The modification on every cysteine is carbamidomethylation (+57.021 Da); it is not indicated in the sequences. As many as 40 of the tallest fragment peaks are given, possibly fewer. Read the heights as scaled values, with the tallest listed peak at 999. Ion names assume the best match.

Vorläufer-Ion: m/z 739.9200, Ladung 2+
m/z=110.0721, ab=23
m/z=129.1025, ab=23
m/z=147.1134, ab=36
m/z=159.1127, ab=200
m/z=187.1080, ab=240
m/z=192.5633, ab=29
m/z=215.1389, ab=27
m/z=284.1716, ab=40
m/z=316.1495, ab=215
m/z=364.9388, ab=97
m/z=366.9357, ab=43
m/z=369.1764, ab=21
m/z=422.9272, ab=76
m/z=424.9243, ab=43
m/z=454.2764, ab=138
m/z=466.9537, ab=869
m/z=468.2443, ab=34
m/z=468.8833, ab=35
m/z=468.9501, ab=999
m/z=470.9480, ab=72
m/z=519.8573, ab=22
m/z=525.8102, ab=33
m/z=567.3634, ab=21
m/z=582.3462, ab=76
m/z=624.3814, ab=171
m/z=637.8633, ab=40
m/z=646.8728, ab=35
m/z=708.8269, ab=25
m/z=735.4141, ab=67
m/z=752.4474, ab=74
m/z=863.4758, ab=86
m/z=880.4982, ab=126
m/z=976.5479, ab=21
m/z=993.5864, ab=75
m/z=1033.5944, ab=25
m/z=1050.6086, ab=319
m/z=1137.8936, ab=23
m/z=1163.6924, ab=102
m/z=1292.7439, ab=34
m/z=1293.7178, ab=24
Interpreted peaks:
110.0721 imm. H
129.1025 y1-H2O
147.1134 y1
159.1127 a2
187.1080 b2
284.1716 y2
316.1495 b3
454.2764 y4
468.2443 b5-H2O
525.8102 y10^2
567.3634 y5
582.3462 y11^2
624.3814 y6
637.8633 y12-H2O^2
646.8728 y12^2
735.4141 y7-NH3
752.4474 y7
863.4758 y8-NH3
880.4982 y8
976.5479 y9-NH3
993.5864 y9
1033.5944 y10-NH3
1050.6086 y10
1163.6924 y11
1292.7439 y12
Possible identities:
* SVELGLQQGIGLHK	confident
PTMs: none | Share of listed intensity explained: 48% | Bonds covered: 11 of 13 | Source protein: Ataxin-1 (ATXN1, P54253) | Location: 66-79

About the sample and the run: Sample: Homo sapiens. Fragment ions were generated by HCD.